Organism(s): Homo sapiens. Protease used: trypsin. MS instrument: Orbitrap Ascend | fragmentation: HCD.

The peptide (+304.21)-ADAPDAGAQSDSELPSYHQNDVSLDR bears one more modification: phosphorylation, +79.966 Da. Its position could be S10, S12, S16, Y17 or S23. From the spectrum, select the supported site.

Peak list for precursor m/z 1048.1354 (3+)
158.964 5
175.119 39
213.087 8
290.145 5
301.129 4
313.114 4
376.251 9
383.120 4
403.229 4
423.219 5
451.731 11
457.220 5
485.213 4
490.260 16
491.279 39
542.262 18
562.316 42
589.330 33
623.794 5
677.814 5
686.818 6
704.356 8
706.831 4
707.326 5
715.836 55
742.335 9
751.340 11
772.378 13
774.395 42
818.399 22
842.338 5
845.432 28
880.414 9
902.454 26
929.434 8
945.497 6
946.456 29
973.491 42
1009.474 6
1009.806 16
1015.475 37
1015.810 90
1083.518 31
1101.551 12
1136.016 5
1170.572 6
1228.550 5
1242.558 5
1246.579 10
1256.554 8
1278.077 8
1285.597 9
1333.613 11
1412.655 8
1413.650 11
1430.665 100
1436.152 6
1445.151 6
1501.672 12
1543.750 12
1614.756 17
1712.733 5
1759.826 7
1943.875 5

Compatible with y15^2 at 880.414 and y15 at 1759.826: S10. Not compatible: S12. y12^2 at 715.836, y13^2 at 772.378 and y12 at 1430.665 will fit S10 but will not fit S16. The evidence from y12^2 at 715.836, y13^2 at 772.378 and y12 at 1430.665 fits S10 and not Y17. S10 carries the modification: (+304.21)-ADAPDAGAQS(+79.97)DSELPSYHQNDVSLDR.

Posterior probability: 95%
Ions assigned: y1 (175.119); y2 (290.145); y3 (403.229); y4 (490.260); y5 (589.330); y6 (704.356); y7 (818.399); y8 (946.456); y9 (1083.518); y9^2 (542.262); y10 (1246.579); y10^2 (623.794); y11 (1333.613); y12 (1430.665); y12^2 (715.836); y13 (1543.750); y13^2 (772.378); y15 (1759.826); y15^2 (880.414); b1 (376.251); b2 (491.279); b3 (562.316); b5 (774.395); b6 (845.432); b7 (902.454); b8 (973.491); b9 (1101.551); b14 (1712.733); y8-NH3 (929.434); y12-H2O (1412.655); y12-NH3 (1413.650); y12-H2O^2 (706.831); y12-NH3^2 (707.326); y17-H3PO4 (1943.875); y21-H3PO4^2 (1136.016); b10-H3PO4 (1170.572); b11-H3PO4 (1285.597); b13-H3PO4 (1501.672); b14-H3PO4 (1614.756); b22-H3PO4^2 (1278.077); a8 (945.497); p-H3PO4^3 (1015.475); int PD (213.087); int YH (301.129); int PSYH (485.213); p-H3PO4^3+i (1015.810)